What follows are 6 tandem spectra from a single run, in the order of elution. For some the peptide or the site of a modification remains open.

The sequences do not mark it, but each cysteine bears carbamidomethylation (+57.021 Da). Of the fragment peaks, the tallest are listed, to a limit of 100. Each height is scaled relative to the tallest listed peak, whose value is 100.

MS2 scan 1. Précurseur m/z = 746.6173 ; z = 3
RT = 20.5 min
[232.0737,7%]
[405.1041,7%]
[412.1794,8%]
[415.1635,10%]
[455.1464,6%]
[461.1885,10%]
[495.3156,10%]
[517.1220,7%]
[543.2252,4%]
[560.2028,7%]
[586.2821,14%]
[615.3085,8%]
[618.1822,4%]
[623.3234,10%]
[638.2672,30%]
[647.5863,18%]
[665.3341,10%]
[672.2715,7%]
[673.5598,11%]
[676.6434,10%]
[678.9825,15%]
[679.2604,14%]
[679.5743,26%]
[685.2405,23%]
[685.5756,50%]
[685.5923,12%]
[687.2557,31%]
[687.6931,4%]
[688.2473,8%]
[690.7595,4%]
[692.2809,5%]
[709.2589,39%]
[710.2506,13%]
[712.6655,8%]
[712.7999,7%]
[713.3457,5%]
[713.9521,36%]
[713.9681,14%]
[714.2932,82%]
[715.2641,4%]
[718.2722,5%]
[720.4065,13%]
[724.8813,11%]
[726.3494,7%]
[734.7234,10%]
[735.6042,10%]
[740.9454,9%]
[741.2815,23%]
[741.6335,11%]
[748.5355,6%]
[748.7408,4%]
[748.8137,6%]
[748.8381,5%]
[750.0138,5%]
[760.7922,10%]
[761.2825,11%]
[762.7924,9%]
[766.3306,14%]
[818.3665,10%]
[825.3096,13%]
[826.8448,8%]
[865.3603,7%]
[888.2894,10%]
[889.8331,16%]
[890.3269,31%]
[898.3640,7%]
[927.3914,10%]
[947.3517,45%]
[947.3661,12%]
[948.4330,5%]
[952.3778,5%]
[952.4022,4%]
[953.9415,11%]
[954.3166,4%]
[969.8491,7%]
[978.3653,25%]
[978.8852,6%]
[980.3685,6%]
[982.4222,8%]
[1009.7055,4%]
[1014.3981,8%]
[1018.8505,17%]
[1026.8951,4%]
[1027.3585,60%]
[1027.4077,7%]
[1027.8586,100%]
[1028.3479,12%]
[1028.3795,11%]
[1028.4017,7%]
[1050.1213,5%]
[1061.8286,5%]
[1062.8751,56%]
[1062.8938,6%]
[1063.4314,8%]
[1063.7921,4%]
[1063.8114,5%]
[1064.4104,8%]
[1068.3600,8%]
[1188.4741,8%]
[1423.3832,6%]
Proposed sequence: IACDEEFSDS[+79.9663]EDEGEGGRR
Certainty: tentative, 55%
Also possible: IACDEEFS[+79.9663]DSEDEGEGGRR (doubtful, 35%)
The peaks do not settle the modification site.
Marked peaks for the first candidate: 1027.86 y17²⁺ 13C | 714.29 prec-H3PO4³⁺ 13C | 1027.36 y17²⁺ | 1062.88 y18²⁺ | 685.58 y17³⁺ 13C | 947.35 y16²⁺ | 713.95 prec-H3PO4³⁺ | 890.33 y15²⁺ 13C | 687.26 y12²⁺ | 638.27 y12-H3PO4²⁺ | 978.37 y17-H3PO4²⁺ | 685.24 y17³⁺ | 741.28 prec-NH3³⁺ 13C | 1018.85 y17-NH3²⁺ | 889.83 y15²⁺ | 825.31 y14²⁺ | 760.79 y13²⁺ | 740.95 prec-NH3³⁺ | 1188.47 y11-H3PO4 | 898.36 y16-H3PO4²⁺ | 718.27 b6 | 952.38 b8

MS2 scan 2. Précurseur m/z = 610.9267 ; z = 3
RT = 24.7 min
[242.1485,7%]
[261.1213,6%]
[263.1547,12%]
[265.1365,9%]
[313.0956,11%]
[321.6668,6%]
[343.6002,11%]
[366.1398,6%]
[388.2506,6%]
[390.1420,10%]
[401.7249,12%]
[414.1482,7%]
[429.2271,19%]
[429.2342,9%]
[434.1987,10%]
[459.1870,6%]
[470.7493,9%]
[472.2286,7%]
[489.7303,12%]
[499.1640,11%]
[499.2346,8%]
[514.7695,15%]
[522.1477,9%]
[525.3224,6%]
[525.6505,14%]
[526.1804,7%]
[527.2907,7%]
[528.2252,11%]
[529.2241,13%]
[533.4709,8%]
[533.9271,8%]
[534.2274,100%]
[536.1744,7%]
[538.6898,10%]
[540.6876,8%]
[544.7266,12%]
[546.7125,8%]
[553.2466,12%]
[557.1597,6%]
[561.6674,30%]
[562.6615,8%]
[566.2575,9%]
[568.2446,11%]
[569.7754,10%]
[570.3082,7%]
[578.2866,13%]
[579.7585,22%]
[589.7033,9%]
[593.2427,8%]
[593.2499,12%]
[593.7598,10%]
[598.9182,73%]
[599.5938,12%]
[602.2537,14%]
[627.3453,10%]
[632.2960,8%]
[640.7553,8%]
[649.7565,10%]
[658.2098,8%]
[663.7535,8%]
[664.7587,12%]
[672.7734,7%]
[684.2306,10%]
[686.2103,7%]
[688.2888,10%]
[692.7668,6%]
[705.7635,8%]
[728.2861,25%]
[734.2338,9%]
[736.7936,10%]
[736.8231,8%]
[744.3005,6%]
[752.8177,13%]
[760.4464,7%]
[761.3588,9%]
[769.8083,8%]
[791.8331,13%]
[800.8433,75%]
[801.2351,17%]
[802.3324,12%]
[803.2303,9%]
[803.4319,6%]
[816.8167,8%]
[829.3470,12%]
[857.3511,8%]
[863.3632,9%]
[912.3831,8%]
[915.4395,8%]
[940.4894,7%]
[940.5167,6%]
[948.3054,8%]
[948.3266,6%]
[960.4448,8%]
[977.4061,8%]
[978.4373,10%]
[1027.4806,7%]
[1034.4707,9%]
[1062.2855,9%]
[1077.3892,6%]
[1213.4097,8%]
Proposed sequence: ETPY[+79.9663]SEEDFQHLQK
Certainty: fairly confident, 85%
Also possible: another sequence or form (doubtful, 15%)
Modifications: phosphorylation on Y4; Chemical formula: C77H112N19O31P; Calculated mass: 1829.7509 Da; Precursor mass error: +4.0 ppm; Share of listed intensity explained: 20%; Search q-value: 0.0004
Marked peaks: 534.23 y12³⁺ | 800.84 y12²⁺ | 791.83 y12-H2O²⁺ | 578.29 y9-H2O²⁺ | 769.81 b12-H2O²⁺ | 658.21 b5 | 1027.48 y8-NH3 | 388.25 y3 | 525.32 y4

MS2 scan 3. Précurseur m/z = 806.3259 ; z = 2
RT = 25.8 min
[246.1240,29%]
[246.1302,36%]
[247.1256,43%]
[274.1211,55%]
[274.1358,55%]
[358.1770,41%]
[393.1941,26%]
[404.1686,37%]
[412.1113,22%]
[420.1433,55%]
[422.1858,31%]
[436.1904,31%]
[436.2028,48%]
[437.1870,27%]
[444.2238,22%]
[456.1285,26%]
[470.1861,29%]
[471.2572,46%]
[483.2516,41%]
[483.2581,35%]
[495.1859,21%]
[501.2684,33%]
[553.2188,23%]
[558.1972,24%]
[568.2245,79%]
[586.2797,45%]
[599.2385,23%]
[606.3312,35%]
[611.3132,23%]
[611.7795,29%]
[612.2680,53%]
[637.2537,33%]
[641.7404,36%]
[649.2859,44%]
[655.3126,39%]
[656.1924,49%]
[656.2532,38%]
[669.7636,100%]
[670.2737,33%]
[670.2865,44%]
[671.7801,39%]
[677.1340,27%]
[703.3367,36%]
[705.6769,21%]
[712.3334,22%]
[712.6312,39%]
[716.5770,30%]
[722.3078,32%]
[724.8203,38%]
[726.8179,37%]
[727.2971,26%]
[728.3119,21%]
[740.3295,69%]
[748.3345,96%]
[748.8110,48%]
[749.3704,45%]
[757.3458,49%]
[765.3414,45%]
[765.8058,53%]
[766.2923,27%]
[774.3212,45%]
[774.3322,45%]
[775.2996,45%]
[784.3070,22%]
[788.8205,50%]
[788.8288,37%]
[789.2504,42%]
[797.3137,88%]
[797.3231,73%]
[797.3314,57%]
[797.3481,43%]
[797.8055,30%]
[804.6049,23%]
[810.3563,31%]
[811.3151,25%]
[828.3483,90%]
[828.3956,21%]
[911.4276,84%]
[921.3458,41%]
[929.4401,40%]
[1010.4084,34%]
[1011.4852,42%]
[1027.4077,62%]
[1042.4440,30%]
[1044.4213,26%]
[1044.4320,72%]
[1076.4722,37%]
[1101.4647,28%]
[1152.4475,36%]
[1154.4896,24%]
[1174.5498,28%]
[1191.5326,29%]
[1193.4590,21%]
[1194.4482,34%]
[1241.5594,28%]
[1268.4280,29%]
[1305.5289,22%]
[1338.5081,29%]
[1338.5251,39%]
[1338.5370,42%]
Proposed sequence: CIFM[+15.9949]SETQSS[+79.9663]PTK
Certainty: tentative, 55%
Also possible: CIFM[+15.9949]SETQSSPT[+79.9663]K (doubtful, 25%); CIFM[+15.9949]SETQS[+79.9663]SPTK (doubtful, 5%)
The peaks do not settle the modification site.
Marked peaks for the first candidate: 669.76 y11²⁺ | 828.35 y7 | 568.22 b4 | 797.32 prec-H2O²⁺ | 274.12 b2 | 774.32 prec-CH4SO²⁺ | 1338.53 y11 | 501.27 y5-H3PO4 | 797.81 prec-NH3²⁺ | 246.12 a2 | 766.29 b6-H2O | 1044.42 y9 | 393.19 a3 | 727.30 y6 | 811.32 y7-NH3 | 599.24 y5 | 495.19 y4-NH3

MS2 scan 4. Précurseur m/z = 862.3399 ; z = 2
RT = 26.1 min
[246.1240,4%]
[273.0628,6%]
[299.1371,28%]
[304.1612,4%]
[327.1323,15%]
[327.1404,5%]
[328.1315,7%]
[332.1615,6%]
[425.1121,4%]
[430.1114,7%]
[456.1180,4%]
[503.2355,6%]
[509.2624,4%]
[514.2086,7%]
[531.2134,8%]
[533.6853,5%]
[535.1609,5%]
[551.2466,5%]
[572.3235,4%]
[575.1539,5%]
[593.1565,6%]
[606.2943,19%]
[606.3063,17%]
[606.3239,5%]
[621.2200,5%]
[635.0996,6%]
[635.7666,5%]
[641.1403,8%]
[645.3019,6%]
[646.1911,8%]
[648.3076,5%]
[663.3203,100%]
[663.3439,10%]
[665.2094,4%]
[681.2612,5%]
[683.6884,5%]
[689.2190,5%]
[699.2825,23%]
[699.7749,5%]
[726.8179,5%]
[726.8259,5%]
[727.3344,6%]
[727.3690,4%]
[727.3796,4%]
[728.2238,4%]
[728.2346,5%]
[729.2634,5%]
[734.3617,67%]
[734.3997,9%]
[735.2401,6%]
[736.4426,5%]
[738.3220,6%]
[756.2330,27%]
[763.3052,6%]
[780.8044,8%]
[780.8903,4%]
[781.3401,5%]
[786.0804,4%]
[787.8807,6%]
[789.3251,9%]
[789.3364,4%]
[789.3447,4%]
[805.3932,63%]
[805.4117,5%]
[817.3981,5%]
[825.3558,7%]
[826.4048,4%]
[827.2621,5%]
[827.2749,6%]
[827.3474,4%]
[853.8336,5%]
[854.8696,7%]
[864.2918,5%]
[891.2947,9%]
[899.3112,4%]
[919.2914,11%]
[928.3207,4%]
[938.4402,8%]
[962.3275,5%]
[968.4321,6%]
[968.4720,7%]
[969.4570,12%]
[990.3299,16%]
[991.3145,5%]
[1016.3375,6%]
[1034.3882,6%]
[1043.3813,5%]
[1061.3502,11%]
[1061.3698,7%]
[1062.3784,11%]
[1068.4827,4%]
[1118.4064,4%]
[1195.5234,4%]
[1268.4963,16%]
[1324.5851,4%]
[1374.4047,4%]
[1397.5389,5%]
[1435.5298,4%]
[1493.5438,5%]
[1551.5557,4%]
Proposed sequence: YYEGY[+79.9663]YAAGPGYGGR
Certainty: fairly confident, 90%
Also possible: -
Modifications: phosphorylation on Y5; Chemical formula: C77H99N18O26P; Calculated mass: 1722.6716 Da; Precursor mass error: -3.7 ppm; Share of listed intensity explained: 50%; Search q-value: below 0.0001
Marked peaks: 663.32 y7 | 734.36 y8 | 805.39 y9 | 299.14 a2 | 756.23 b5 | 699.28 y13²⁺ | 606.29 y6 | 990.33 b7 | 1268.50 y12 | 327.13 b2 | 919.29 b6 | 891.29 a6 | 780.80 y14²⁺ | 1061.37 b8 | 968.47 y10 | 332.16 y7²⁺ | 728.23 a5 | 962.33 a7 | 1397.54 y13 | 535.16 int(GY[+79.9663]YA) | 853.83 prec-NH3²⁺ | 1118.41 b9 | 1435.53 b12

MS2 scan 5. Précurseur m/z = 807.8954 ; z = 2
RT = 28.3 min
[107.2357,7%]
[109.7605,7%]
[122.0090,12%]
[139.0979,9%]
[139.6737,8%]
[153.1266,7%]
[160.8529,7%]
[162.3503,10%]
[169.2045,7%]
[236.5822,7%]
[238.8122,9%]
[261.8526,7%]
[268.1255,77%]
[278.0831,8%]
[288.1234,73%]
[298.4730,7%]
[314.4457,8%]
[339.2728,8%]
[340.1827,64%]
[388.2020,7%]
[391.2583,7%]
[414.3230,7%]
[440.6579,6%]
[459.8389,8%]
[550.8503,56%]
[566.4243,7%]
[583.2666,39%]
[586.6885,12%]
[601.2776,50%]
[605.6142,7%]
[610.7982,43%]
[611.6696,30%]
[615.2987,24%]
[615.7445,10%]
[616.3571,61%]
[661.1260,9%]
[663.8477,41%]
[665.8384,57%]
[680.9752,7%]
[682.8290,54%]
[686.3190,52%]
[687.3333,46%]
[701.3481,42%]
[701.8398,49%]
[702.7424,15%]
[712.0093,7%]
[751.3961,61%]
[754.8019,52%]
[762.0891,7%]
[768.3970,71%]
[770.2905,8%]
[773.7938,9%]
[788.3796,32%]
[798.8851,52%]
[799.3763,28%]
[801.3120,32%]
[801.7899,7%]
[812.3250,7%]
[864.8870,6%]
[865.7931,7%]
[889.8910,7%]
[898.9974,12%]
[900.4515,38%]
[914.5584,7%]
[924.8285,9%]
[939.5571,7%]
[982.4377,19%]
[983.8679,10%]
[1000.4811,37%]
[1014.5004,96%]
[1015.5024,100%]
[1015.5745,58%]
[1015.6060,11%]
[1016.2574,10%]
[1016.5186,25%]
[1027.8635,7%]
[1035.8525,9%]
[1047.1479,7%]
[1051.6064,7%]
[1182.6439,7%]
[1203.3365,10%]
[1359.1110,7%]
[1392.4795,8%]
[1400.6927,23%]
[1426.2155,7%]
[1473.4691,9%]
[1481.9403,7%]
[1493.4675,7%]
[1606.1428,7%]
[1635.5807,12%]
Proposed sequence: DVASEVNLTAY[+79.9663]KPK
Certainty: fairly confident, 90%
Also possible: -
Modifications: phosphorylation on Y11; Chemical formula: C68H112N17O26P; Calculated mass: 1613.7702 Da; Precursor mass error: +3.7 ppm; Share of listed intensity explained: 30%; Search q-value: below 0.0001
Marked peaks: 1015.50 y8 13C | 1014.50 y8 | 268.13 b3-H2O | 686.32 y5 | 798.89 prec-H2O²⁺ | 601.28 b6 | 583.27 b6-H2O | 900.45 y7 | 1000.48 b10 | 799.38 prec-NH3²⁺ | 615.30 y4 | 1400.69 y12

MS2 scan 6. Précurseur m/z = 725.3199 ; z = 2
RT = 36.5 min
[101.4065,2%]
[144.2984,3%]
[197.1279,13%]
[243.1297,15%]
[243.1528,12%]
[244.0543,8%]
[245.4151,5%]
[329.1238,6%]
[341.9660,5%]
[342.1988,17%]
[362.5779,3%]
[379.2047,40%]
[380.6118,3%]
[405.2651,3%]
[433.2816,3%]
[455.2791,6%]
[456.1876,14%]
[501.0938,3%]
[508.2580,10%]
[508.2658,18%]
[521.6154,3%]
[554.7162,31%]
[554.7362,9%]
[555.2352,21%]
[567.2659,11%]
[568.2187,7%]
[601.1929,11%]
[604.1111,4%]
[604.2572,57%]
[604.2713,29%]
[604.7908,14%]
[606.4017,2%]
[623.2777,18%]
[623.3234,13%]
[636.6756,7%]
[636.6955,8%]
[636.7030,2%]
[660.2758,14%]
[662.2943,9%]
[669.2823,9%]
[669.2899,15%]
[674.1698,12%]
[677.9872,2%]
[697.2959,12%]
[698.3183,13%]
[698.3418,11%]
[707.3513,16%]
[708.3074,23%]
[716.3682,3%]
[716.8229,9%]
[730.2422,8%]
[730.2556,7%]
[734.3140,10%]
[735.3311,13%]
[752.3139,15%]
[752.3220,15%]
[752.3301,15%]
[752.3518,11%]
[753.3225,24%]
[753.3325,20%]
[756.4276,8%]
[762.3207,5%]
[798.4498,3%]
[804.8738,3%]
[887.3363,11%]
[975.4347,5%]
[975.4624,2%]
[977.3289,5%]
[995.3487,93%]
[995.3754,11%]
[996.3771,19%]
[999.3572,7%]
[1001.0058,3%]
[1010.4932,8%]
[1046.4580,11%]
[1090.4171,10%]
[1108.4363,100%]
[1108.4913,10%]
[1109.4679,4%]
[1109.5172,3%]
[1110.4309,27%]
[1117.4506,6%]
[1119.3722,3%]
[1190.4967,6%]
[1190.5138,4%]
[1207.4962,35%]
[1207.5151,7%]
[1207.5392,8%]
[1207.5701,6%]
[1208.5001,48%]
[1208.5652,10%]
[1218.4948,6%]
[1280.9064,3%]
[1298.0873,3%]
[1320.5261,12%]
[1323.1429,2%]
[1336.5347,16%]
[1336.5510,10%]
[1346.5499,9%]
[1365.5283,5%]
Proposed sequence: IEVLY[+79.9663]EDEGFR
Certainty: confident, 99%
Also possible: -
Modifications: phosphorylation on Y5; Chemical formula: C62H93N14O24P; Calculated mass: 1448.6225 Da; Precursor mass error: +1.9 ppm; Share of listed intensity explained: 44%; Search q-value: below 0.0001
Marked peaks: 1108.44 y8 | 995.35 y7 | 604.26 y9²⁺ | 379.20 y3 | 1207.50 y9 | 554.72 y8²⁺ | 1110.43 b9-H2O | 623.28 y5 | 342.20 b3 | 752.32 y6 | 243.13 b2 | 660.28 y10-NH3²⁺ | 456.19 int(VLY[+79.9663]) | 698.32 b5 | 601.19 int(LY[+79.9663]ED) | 1336.55 y10 | 734.31 y6-H2O | 508.26 y4 | 1090.42 y8-H2O | 455.28 b4 | 1190.50 y9-NH3 | 977.33 y7-H2O

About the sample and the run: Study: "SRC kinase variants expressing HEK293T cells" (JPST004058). The sample under study is from Homo sapiens. Digestion enzyme: trypsin.